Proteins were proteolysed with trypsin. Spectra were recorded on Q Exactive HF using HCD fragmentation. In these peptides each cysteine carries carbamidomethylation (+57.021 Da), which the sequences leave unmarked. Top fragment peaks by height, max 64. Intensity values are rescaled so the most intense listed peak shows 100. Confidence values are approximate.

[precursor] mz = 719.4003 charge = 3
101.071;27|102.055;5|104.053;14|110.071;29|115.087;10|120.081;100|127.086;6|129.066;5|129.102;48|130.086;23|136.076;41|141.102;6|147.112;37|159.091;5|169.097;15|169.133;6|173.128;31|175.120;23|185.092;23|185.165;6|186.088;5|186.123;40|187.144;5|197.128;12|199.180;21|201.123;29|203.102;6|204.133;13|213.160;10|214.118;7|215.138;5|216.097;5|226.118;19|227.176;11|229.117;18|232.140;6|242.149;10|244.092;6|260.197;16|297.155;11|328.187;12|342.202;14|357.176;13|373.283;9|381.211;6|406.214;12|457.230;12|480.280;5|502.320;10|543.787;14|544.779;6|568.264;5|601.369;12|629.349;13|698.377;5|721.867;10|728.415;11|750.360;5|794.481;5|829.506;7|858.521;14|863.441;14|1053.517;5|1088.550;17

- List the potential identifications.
  LLQHHVTEQLQDIVEILK
Conf.: 99%
Could also be: none

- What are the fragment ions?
  imm Q at 101.071, imm E at 102.055, imm H at 110.071, y1-H2O at 129.102, y1-NH3 at 130.086, y1 at 147.112, y3++ at 187.144, a2 at 199.180, b2 at 227.176, y2 at 260.197, internal DIV at 328.187, internal IVE at 342.202, internal LQD at 357.176, y3 at 373.283, internal DIVE at 457.230, y4 at 502.320, b9++ at 543.787, b5 at 629.349, b12++ at 721.867, b6 at 728.415, y7 at 829.506

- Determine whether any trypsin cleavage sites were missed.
  No, none.

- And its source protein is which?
  PPM-type phosphatase domain-containing protein (PPM1H, A0ABI7XNA8), residues 165 to 182.

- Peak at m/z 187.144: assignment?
  That peak, m/z 187.144, is y3++: the last 3 residues (ILK), charge 2+.